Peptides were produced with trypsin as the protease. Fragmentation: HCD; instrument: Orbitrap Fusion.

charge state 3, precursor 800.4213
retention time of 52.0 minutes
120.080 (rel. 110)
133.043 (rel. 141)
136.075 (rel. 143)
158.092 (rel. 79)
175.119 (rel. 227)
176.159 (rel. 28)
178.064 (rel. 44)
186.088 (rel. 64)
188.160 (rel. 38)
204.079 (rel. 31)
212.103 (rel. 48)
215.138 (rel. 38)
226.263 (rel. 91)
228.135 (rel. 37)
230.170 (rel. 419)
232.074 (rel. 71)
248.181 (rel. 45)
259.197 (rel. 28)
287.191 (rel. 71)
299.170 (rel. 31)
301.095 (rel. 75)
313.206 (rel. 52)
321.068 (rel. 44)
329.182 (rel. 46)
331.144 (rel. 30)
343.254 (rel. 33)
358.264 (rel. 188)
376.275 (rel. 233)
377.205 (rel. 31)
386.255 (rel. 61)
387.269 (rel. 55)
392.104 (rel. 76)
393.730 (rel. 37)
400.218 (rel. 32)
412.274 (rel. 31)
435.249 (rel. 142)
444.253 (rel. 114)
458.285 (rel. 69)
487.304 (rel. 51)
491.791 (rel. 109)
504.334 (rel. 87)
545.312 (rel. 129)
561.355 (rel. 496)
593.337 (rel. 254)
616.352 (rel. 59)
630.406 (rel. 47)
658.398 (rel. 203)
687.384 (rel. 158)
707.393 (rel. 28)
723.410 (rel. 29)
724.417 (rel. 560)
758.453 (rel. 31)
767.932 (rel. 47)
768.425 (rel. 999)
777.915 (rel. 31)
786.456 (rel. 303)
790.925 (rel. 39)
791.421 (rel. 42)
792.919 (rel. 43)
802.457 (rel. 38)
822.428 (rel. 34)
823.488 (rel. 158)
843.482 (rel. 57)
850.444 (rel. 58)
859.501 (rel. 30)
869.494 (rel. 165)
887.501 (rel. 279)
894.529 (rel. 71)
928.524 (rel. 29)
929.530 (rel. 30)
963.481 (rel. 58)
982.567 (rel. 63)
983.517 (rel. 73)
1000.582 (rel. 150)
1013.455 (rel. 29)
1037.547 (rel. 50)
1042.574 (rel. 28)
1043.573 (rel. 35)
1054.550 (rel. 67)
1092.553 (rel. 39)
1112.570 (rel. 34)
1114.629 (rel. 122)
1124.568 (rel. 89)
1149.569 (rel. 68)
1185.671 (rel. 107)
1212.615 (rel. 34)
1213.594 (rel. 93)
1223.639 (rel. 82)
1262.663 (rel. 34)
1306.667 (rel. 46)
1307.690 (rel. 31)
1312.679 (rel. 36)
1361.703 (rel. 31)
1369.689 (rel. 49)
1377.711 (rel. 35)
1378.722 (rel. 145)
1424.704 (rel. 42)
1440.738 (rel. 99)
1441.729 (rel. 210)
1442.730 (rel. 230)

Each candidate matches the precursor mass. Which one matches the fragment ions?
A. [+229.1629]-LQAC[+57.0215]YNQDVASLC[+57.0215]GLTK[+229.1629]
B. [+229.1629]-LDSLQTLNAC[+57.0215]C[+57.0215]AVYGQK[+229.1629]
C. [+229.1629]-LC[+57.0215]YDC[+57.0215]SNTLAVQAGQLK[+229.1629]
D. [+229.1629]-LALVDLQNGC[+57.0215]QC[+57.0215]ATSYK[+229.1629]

B fits best.

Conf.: 0.99
Annotation: 376.275 -> y1 +K[+229.1629], 504.334 -> y2 +Q, 561.355 -> y3 +G, 724.417 -> y4 +Y, 823.488 -> y5 +V, 894.529 -> y6 +A, 1054.550 -> y7 +C[+57.0215], 343.254 -> b1 +[+229.1629]-L, 458.285 -> b2 +D, 545.312 -> b3 +S, 658.398 -> b4 +L, 786.456 -> b5 +Q, 887.501 -> b6 +T, 1000.582 -> b7 +L, 1114.629 -> b8 +N, 1185.671 -> b9 +A, 358.264 -> y1-18, 487.304 -> y2-17, 707.393 -> y4-17, 869.494 -> b6-18, 982.567 -> b7-18, 630.406 -> a4, 299.170 -> LNA internal, 329.182 -> SLQ internal, 331.144 -> C[+57.0215]AV internal, 392.104 -> AC[+57.0215]C[+57.0215] internal, 400.218 -> TLNA internal, 133.043 -> imm C(cam), 136.075 -> imm Y, 230.170 -> intact tag